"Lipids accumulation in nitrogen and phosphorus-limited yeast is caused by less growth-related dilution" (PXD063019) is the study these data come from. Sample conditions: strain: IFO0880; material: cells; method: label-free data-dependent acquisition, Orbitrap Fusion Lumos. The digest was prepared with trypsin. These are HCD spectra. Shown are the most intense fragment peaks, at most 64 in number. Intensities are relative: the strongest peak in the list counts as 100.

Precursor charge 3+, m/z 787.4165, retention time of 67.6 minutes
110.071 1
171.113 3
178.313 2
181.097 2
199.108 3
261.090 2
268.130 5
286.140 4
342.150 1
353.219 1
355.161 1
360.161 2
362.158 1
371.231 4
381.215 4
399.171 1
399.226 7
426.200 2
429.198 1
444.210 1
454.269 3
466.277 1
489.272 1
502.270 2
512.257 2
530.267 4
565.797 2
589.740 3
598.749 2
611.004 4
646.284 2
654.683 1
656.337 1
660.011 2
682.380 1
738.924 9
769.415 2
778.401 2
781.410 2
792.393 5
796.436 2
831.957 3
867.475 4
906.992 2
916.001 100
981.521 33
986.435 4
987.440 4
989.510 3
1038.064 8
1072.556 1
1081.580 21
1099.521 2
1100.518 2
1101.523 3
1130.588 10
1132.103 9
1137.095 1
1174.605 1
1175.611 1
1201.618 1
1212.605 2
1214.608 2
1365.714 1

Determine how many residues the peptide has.
It contains 22 residues.

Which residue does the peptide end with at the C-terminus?
R (arginine).

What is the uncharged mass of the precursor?
Taking the proton mass 1.00728 off the m/z and then multiplying by 3 gives 2359.228 Da.

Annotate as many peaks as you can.
| m/z | ion |
|---|---|
| 916.001 | y17^2 |
| 981.521 | y18^2 |
| 1081.580 | y20^2 |
| 1132.103 | y21^2 |
| 738.924 | y13^2 |
| 1038.064 | y19^2 |
| 399.226 | b4 |
| 268.130 | b3-H2O |
| 286.140 | b3 |
| 381.215 | b4-H2O |
| 867.475 | y16^2 |
| 530.267 | b5 |
| 371.231 | a4 |
| 199.108 | b2 |
| 171.113 | a2 |
| 831.957 | y15^2 |
| 796.436 | y14^2 |
| 512.257 | b5-H2O |
| 502.270 | a5 |
| 906.992 | y17-H2O^2 |
| 181.097 | b2-H2O |
| 355.161 | int(PAAD) |
| 682.380 | y12^2 |
| 466.277 | y4 |

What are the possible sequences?
  PTSIMPAADLSTYPRPPVPPPR (prob. 0.99)

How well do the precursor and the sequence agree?
The mass error is -3.5 ppm, as the calculated m/z is 787.4192.

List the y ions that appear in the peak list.
y4, y12, y13, y14, y15, y16, y17, y18, y19, y20 and y21.